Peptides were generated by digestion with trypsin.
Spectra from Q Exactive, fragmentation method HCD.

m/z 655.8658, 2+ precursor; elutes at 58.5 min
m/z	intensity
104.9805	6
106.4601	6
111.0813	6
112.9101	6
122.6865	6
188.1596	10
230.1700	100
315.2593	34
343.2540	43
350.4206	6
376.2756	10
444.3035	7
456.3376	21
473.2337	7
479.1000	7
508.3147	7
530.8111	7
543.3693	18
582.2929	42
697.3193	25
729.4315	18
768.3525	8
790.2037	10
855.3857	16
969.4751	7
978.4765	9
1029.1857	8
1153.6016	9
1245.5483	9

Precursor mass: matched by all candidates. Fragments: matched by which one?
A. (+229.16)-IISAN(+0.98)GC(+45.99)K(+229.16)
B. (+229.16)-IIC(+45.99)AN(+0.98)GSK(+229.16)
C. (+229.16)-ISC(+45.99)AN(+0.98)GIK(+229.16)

A fits best.

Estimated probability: 99%
Annotation:
  376.2756 y1
  582.2929 y3
  697.3193 y4
  768.3525 y5
  855.3857 y6
  343.2540 b1
  456.3376 b2
  543.3693 b3
  729.4315 b5
  315.2593 a1
  230.1700 tag ion